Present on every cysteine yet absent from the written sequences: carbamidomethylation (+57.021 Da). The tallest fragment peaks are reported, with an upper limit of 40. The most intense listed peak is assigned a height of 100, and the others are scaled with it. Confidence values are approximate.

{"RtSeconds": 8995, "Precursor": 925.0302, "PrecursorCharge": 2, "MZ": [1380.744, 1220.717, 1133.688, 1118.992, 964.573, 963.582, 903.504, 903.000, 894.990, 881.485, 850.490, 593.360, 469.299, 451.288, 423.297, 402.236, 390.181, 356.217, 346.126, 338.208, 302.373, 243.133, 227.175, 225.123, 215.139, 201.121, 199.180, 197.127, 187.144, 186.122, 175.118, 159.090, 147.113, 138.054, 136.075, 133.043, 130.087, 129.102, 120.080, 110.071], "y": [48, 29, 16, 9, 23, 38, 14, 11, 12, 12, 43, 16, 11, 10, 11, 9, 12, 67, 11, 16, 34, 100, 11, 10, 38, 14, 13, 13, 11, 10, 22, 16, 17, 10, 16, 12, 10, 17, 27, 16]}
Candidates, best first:
1. ELLICSGILGSIFSIVK [99%]
Mods: only the fixed ones
Precursor mass error: +1.5 ppm
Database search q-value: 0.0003
Fragment matches: 147.11 -> y1 | 593.36 -> y5 | 850.49 -> y8 | 963.58 -> y9 | 1133.69 -> y11 | 1220.72 -> y12 | 1380.74 -> y13 | 243.13 -> b2 | 356.22 -> b3 | 469.30 -> b4 | 129.10 -> y1-H2O | 130.09 -> y1-NH3 | 225.12 -> b2-H2O | 338.21 -> b3-H2O | 451.29 -> b4-H2O | 215.14 -> a2 | 199.18 -> internal LL-CO | 201.12 -> internal SI | 227.18 -> internal LL | 120.08 -> immonium F | 133.04 -> immonium C(cam) | 964.57 -> y9 isotope

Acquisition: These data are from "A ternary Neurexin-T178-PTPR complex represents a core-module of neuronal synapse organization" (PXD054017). Species listed for the study: Mus musculus and Rattus norvegicus. Conditions of this sample: material: brain membrane fraction; treatment: none (input membranes); method: Q Exactive HF-X, HCD top25. The peptides result from digestion with trypsin. Method used for fragmentation: HCD.